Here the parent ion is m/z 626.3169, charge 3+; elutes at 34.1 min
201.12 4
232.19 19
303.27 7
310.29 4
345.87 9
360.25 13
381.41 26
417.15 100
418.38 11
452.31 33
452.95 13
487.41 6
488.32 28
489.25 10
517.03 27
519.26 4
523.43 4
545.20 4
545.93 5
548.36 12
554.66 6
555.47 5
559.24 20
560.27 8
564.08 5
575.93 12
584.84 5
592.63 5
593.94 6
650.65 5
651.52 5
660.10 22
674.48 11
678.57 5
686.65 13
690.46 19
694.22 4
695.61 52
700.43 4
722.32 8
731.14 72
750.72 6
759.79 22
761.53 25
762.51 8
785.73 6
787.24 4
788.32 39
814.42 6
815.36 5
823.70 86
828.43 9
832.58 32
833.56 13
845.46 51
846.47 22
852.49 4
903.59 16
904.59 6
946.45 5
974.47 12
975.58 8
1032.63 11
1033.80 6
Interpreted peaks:
y2+ 232.19
y3+ 303.27
b5++ 345.87
y4+ 360.25
b6++ 381.41
y5+ 417.15
b8++ 452.31
y6+ 488.32
y6+ isotope 489.25
b9++ 517.03
y12++ 523.43
b3+ 548.36
y7+ or y13++ 559.24
b12++ 660.10
y8+ 674.48
b13-H2O++ 686.65
b5+ 690.46
b13++ 695.61
b14++ 731.14
b15++ 759.79
b6+ 761.53
b6+ isotope 762.51
y9+ 788.32
b17++ 823.70
y10-NH3+ 828.43
b7+ 832.58
b7+ isotope 833.56
y10+ 845.46
y10+ isotope 846.47
b8+ 903.59
b8+ isotope 904.59
y11+ 974.47
y11+ isotope 975.58
b9+ 1032.63
b9+ isotope 1033.80
Best match: [iTRAQ8plex]-TAAAAAAAEGNDAAGGAGR
Match probability: 99%
PTMs: an iTRAQ 8-plex tag on the N-terminus; Calculated monoisotopic mass: 1875.9342 Da; Precursor error: -2.8 ppm; Explained intensity: 84%; Backbone bonds with an ion: 14 of 18; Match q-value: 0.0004; Measured neutral mass: 1875.929 Da; Residues whose order the peaks leave open: T1-A3, G18-R19

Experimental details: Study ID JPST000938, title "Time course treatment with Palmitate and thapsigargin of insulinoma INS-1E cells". The sample is from Rattus rattus. Conditions of this sample: material: INS-1E insulinoma cells; strain: INS-1E. Proteins were digested with trypsin. Instrument: LTQ Orbitrap Velos, CID. Fragment masses are of low resolution, good to about 0.5 m/z.